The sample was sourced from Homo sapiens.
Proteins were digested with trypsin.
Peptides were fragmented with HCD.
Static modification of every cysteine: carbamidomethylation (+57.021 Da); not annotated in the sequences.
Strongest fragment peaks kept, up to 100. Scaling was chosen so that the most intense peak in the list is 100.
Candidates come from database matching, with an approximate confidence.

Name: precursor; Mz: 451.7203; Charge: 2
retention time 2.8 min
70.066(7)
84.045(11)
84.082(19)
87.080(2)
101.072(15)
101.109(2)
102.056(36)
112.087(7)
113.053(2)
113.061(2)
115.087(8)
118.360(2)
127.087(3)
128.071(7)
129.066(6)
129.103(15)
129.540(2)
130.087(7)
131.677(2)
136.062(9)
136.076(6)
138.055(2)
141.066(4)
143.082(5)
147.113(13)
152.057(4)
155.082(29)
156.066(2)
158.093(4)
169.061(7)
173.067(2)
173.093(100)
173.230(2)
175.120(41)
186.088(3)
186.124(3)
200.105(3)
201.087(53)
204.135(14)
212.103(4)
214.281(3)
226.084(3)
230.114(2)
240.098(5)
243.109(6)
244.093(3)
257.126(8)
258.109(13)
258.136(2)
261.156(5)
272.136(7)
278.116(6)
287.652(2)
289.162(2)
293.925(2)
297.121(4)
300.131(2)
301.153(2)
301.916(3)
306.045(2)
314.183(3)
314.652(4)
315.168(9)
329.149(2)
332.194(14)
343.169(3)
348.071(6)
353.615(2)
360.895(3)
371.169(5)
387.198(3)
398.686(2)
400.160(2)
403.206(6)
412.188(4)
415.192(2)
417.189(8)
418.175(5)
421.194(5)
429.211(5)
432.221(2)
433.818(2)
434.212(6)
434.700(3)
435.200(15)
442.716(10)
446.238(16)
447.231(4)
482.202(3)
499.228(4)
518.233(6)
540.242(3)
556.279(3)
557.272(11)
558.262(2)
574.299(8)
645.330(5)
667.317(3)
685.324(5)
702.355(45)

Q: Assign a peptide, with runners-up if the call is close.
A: {"AEGAQNQGK": 0.99}

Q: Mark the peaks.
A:
- immonium E-H2O, 84.05
- immonium K-NH3, 84.08
- immonium Q, 101.07
- immonium K, 101.11
- immonium E, 102.06
- internal GA, 129.07
- y1-H2O+, 129.10
- y1-NH3+, 130.09
- y1+, 147.11
- internal QG-CO, 158.09
- a2+, 173.09
- internal QG, 186.09
- y2-H2O+, 186.12
- internal AQ, 200.11
- b2+, 201.09
- y2+, 204.14
- a3+, 230.11
- b3-H2O+, 240.10
- internal QN, 243.11
- internal GAQ, 257.13
- b3+, 258.11
- y5++, 287.65
- internal NQG, 300.13
- a4+, 301.15
- y3-H2O+, 314.18
- y3-NH3+, 315.17
- b4+, 329.15
- y3+, 332.19
- y7-NH3++, 343.17
- internal QNQ, 371.17
- y4-NH3+, 429.21
- p-H2O++, 442.72
- y4+, 446.24
- y5-NH3+, 557.27
- y5+, 574.30
- y6+, 645.33
- y7-NH3+, 685.32
- y7+, 702.36

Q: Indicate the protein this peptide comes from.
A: Ribosome-binding protein 1 (RRBP1, Q9P2E9), residues 262 to 270.

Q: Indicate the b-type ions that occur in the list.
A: b2, b3 and b4.

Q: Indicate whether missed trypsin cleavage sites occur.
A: Zero.

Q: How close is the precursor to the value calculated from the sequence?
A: m/z calculated: 451.7200. Resulting error: +0.8 ppm.